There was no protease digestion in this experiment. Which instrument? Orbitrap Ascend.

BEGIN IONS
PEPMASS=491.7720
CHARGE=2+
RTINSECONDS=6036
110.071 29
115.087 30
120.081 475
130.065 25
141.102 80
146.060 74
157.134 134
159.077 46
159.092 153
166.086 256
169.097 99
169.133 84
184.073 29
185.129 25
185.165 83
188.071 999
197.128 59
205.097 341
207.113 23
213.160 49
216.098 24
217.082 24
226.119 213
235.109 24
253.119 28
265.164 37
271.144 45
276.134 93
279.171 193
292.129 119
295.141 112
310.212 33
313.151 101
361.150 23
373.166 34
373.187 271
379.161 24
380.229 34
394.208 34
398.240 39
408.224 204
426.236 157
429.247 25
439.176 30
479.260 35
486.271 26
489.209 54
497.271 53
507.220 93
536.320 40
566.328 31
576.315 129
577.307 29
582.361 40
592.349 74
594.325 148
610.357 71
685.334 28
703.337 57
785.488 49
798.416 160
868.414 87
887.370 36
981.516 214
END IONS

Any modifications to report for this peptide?
No, nothing to report.

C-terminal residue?
W = tryptophan.

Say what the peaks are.
y1: 205.097
y2: 276.134
y3: 373.187
y4: 486.271
y7: 798.416
b2: 185.129
b5: 497.271
b6: 610.357
b5-H2O: 479.260
b6-H2O: 592.349
a2: 157.134
a6: 582.361
internal PQS-H2O: 295.141
internal PQS: 313.151
internal LPQS: 426.236
internal PQSLPA: 594.325
W immonium: 159.092

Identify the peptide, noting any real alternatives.
#1 ALPQSLPAW | 99%

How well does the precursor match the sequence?
The error is +1.1 ppm relative to the theoretical m/z of 491.7715.

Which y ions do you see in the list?
y1, y2, y3, y4 and y7.

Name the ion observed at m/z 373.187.
mz=373.187; ion=y3; description=the last 3 residues (PAW), charge 1+